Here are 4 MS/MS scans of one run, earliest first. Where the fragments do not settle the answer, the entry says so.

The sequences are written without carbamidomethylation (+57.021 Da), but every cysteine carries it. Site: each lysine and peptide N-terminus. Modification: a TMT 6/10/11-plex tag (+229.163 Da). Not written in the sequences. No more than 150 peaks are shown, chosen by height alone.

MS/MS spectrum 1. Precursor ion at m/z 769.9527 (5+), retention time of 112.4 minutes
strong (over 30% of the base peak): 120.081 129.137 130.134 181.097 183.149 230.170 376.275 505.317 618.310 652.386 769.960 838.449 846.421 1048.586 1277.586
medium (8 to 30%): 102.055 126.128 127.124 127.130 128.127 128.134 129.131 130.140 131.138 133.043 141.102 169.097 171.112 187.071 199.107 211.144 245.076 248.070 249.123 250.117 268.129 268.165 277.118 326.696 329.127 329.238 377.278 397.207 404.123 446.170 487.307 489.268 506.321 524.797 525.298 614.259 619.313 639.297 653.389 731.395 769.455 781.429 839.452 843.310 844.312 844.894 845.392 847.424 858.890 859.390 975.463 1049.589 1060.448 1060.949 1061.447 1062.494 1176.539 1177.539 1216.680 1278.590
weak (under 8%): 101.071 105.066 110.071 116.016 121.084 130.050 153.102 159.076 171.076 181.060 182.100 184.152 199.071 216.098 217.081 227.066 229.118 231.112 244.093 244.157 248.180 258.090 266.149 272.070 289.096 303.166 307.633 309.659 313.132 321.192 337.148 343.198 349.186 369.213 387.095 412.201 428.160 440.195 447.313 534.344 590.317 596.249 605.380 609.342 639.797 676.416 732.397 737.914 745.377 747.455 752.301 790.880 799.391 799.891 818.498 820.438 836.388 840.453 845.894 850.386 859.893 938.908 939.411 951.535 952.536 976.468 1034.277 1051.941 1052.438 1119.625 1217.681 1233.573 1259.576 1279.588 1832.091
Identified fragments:
y_1: 376.275
imm(F): 120.081
y_2: 505.317
y_5: 838.449
internal PI-CO: 183.149
y_3: 652.386
b_3: 618.310
internal TP-H2O: 181.097
b_5: 846.421
y_7: 1048.586
reporter ion: 130.134
cleaved tag: 230.170
reporter ion: 129.137
b_9: 1277.586
reporter ion: 128.127
imm(E): 102.055
reporter ion: 127.124
reporter ion: 127.130
imm(C(cam)): 133.043
reporter ion: 126.128
b_4: 731.395
y_7²⁺: 524.797
reporter ion: 128.134
internal CPA: 329.127
y_5 13C: 839.452
b_6: 975.463
internal PI: 211.144
internal IG: 171.112
b_9 13C: 1278.590
internal PIG: 268.165
y_1 13C: 377.278
reporter ion: 129.131
b_5 13C: 847.424
y_7 13C: 1049.589
internal PA: 169.097
b_8: 1176.539
internal PIGE: 397.207
internal TP: 199.107
y_2 13C: 506.321
y_3 13C: 653.389
internal CQD: 404.123
b_2: 489.268
reporter ion: 130.140
y_3²⁺: 326.696
internal EF-CO: 249.123
y_4: 781.429
b_1: 329.238
y_7²⁺ 13C: 525.298
y_2-H2O: 487.307
internal PA-CO: 141.102
internal DE: 245.076
internal EF: 277.118
b_3 13C: 619.313
y_9: 1216.680
internal SC: 248.070
internal GE: 187.071
internal PTSC: 446.170
internal PTSCPA: 614.259
b_8 13C: 1177.539
reporter ion: 131.138
b_7: 1062.494
b_6 13C: 976.468
y_6: 951.535
y_2-H2O²⁺: 244.157
b_9-H2O: 1259.576
internal QD: 244.093
a_3: 590.317
b_4 13C: 732.397
internal LD: 229.118
internal CQ: 289.096
internal NT: 216.098
internal PI-CO 13C: 184.152
b_9 13C2: 1279.588
y_9 13C: 1217.681
imm(F) 13C: 121.084
imm(Q): 101.071
internal PAP: 266.149
internal CP: 258.090
y_5-H2O: 820.438
internal ES-H2O: 199.071
internal DE-H2O: 227.066
y_6 13C: 952.536
y_5 13C2: 840.453
internal ES: 217.081
y_8: 1119.625
internal GE-CO: 159.076
internal TP-H2O 13C: 182.100
Top hit: VCELDESNTPM[Oxidation]CVCQDPTSCPAPIGEFEK picked at isotope +1
How sure: weak
Could also be: VCELDESNTPMCVCQDP[Oxidation]TSCPAPIGEFEK picked at isotope +1 [very weak]; VCELDESNTP[Oxidation]MCVCQDPTSCPAPIGEFEK picked at isotope +1 [very weak]
Localization is not certain.
Observed mass: 3844.727 Da (M+1 peak)

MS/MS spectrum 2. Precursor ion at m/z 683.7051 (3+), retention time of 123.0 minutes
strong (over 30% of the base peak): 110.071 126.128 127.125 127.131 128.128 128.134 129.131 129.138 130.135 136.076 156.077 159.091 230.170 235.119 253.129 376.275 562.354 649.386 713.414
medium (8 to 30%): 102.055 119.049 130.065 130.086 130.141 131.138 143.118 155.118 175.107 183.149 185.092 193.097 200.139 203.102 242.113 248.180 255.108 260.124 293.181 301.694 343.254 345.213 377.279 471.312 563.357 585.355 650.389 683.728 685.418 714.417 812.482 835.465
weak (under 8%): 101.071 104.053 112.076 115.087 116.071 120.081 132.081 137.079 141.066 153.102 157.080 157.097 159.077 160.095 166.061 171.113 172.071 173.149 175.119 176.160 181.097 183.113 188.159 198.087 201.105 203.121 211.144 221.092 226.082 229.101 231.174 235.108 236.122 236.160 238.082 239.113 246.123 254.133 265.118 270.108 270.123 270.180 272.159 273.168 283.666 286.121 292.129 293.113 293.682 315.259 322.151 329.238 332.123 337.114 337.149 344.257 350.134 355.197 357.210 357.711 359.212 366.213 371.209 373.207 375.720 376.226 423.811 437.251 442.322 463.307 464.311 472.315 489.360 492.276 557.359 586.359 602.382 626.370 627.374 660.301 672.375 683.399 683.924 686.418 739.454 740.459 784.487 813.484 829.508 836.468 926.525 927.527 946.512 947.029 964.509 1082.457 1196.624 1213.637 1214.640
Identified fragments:
imm(W): 159.091
y_1: 376.275
reporter ion: 129.131
cleaved tag: 230.170
reporter ion: 130.135
reporter ion: 128.134
reporter ion: 129.138
reporter ion: 128.128
reporter ion: 127.125
reporter ion: 127.131
y_3: 649.386
reporter ion: 126.128
y_2: 562.354
b_4: 713.414
b_2: 471.312
b_1: 343.254
imm(E): 102.055
b_3: 585.355
reporter ion: 130.141
reporter ion: 131.138
b_5: 812.482
y_3 13C: 650.389
b_4 13C: 714.417
y_4: 835.465
y_2 13C: 563.357
y_1 13C: 377.279
a_4: 685.418
b_5 13C: 813.484
y_4 13C: 836.468
imm(W) 13C: 160.095
b_6: 926.525
imm(Q): 101.071
b_9: 1213.637
a_1: 315.259
a_5: 784.487
b_9 13C: 1214.640
b_3 13C: 586.359
b_6 13C: 927.527
b_2 13C: 472.315
cleaved tag 13C: 231.174
y_5: 964.509
b_1 13C: 344.257
y_2-NH3²⁺: 273.168
a_4 13C: 686.418
a_3: 557.359
Top hit: LQNQVNGTEWSWK picked at isotope +1
How sure: very strong
Observed mass: 2048.093 Da (M+1 peak)

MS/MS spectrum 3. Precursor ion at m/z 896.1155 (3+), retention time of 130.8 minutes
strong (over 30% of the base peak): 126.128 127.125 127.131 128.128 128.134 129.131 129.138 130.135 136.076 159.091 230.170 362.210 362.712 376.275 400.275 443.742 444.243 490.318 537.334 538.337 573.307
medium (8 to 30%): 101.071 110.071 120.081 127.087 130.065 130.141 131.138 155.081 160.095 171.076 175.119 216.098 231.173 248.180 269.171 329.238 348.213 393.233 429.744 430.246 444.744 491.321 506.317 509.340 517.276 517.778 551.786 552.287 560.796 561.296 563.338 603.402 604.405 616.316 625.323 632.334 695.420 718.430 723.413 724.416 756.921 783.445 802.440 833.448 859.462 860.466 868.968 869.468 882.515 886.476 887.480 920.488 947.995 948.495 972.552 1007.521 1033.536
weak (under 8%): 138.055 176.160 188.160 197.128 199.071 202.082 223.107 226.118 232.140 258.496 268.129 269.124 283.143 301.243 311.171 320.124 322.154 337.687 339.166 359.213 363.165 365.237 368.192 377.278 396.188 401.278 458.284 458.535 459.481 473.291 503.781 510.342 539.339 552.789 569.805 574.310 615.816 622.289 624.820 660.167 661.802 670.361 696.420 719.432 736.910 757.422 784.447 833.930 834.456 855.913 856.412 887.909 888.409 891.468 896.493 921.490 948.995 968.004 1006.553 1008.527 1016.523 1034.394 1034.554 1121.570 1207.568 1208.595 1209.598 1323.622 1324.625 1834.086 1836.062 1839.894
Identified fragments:
b_3: 537.334
imm(W): 159.091
cleaved tag: 230.170
reporter ion: 129.138
reporter ion: 130.135
reporter ion: 127.131
b_4²⁺: 362.210
reporter ion: 128.128
imm(Y): 136.076
y_2: 490.318
b_5²⁺: 443.742
reporter ion: 126.128
reporter ion: 128.134
y_1: 376.275
reporter ion: 129.131
b_3 13C: 538.337
b_2: 400.275
reporter ion: 127.125
b_4²⁺ 13C: 362.712
b_5²⁺ 13C: 444.243
y_3: 603.402
b_4: 723.413
reporter ion: 130.141
imm(F): 120.081
reporter ion: 131.138
imm(H): 110.071
b_5: 886.476
b_6²⁺: 517.276
y_4: 718.430
b_6²⁺ 13C: 517.778
a_3: 509.340
b_1: 329.238
b_4 13C: 724.416
b_7-H2O²⁺ 13C: 552.287
b_5 13C: 887.480
y_5: 833.448
b_7-H2O²⁺: 551.786
y_6: 920.488
y_2 13C: 491.321
internal SQ: 216.098
imm(Q): 101.071
imm(W) 13C: 160.095
y_7: 1007.521
b_6: 1033.536
b_3²⁺: 269.171
y_3 13C: 604.405
a_4: 695.420
b_8²⁺ 13C: 625.323
b_5²⁺ 13C2: 444.744
b_7²⁺ 13C: 561.296
b_7²⁺: 560.796
cleaved tag 13C: 231.173
b_8-H2O²⁺ 13C: 616.316
y_5 13C: 834.456
y_4 13C: 719.432
y_6 13C: 921.490
y_9: 1208.595
b_2 13C: 401.278
y_10: 1323.622
y_2-NH3: 473.291
y_10 13C: 1324.625
y_1 13C: 377.278
b_7-H2O²⁺ 13C2: 552.789
a_1: 301.243
b_8²⁺: 624.820
y_9 13C: 1209.598
b_8-H2O²⁺: 615.816
a_4 13C: 696.420
y_7 13C: 1008.527
b_3 13C2: 539.339
a_3 13C: 510.342
internal SN: 202.082
y_8: 1121.570
internal FSQ: 363.165
Top hit: VAHWYFSQLDSNSSDDINK picked at isotope +2
How sure: very strong
Observed mass: 2685.325 Da (M+2 peak)

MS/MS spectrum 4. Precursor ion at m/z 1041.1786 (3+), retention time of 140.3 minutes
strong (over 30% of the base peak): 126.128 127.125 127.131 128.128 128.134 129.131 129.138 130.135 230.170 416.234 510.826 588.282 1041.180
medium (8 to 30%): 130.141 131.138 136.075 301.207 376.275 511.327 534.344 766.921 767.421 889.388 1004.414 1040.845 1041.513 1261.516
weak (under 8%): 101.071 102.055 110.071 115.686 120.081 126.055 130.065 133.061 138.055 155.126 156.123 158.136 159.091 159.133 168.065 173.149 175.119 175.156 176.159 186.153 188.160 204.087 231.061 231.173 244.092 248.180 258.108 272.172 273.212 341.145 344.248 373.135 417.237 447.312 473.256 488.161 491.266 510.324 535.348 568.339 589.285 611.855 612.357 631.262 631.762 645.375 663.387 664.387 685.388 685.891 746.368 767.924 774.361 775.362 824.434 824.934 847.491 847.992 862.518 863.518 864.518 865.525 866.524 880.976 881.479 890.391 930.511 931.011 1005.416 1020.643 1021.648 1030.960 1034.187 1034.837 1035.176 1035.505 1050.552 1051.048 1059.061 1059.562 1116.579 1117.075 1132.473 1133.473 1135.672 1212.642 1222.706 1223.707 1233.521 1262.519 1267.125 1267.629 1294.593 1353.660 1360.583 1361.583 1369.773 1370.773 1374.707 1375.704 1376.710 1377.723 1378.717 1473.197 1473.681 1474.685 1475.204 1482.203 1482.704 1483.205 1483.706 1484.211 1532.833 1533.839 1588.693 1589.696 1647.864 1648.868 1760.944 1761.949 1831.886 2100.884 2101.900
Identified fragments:
reporter ion: 129.138
reporter ion: 130.135
reporter ion: 128.134
cleaved tag: 230.170
reporter ion: 126.128
reporter ion: 127.125
reporter ion: 129.131
reporter ion: 127.131
b_4: 588.282
reporter ion: 128.128
precursor³⁺ 13C: 1041.180
y_5²⁺: 510.826
b_2: 416.234
y_9²⁺: 766.921
reporter ion: 130.141
b_7: 1004.414
b_6: 889.388
y_1: 376.275
reporter ion: 131.138
precursor³⁺: 1040.845
y_9²⁺ 13C: 767.421
b_9: 1261.516
y_3: 534.344
y_5²⁺ 13C: 511.327
precursor³⁺ 13C2: 1041.513
b_1: 301.207
imm(Y): 136.075
b_7 13C: 1005.416
b_5: 774.361
y_2: 447.312
y_4: 663.387
b_12: 1588.693
imm(W): 159.091
y_7: 1222.706
y_5: 1020.643
b_6 13C: 890.391
a_1: 273.212
b_9 13C: 1262.519
b_4 13C: 589.285
y_7²⁺: 611.855
b_8: 1132.473
b_12 13C: 1589.696
y_8: 1369.773
precursor-H2O³⁺ 13C: 1035.176
y_8²⁺: 685.388
b_10: 1360.583
y_11²⁺: 880.976
y_10: 1647.864
y_9: 1532.833
imm(F): 120.081
b_2 13C: 417.237
cleaved tag 13C: 231.173
y_10²⁺: 824.434
internal DQ: 244.092
y_15²⁺ 13C: 1117.075
y_17²⁺ 13C: 1267.629
b_3: 473.256
internal QE: 258.108
y_14²⁺ 13C: 1059.562
y_11: 1760.944
y_14²⁺: 1059.061
y_8²⁺ 13C: 685.891
b_10 13C: 1361.583
imm(Q): 101.071
y_12²⁺ 13C: 931.011
y_7 13C: 1223.707
y_14-NH3²⁺: 1050.552
a_9: 1233.521
y_15²⁺: 1116.579
y_6²⁺: 568.339
y_6: 1135.672
y_10 13C: 1648.868
y_10²⁺ 13C: 824.934
y_7²⁺ 13C: 612.357
y_9 13C: 1533.839
internal DQE: 373.135
imm(E): 102.055
precursor-H2O³⁺: 1034.837
y_5 13C: 1021.648
internal DD: 231.061
y_12²⁺: 930.511
b_16 13C: 2101.900
y_11²⁺ 13C: 881.479
precursor-H2O³⁺ 13C2: 1035.505
y_9²⁺ 13C2: 767.924
y_11 13C: 1761.949
y_14-NH3²⁺ 13C: 1051.048
y_8 13C: 1370.773
b_8 13C: 1133.473
y_3 13C: 535.348
b_16: 2100.884
y_17²⁺: 1267.125
y_4 13C: 664.387
a_5: 746.368
y_4-H2O: 645.375
b_5 13C: 775.362
internal DDQE: 488.161
Top hit: ADGDWDDQEVLDYFSDKESAK picked at isotope +1
How sure: very strong
Observed mass: 3120.514 Da (M+1 peak)

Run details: The sample under study is from Mus musculus. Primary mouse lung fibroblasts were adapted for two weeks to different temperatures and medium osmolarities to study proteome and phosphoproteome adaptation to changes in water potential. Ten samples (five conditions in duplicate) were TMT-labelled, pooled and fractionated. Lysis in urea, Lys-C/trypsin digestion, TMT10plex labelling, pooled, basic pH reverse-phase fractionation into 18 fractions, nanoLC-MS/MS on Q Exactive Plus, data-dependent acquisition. Sample details: material: primary lung fibroblasts; tmt channels: control, hypoosmotic, hyperosmotic, low temperature, high temperature (duplicates) mixed in one run. Proteolysis was carried out with trypsin. Fragmentation technique: HCD.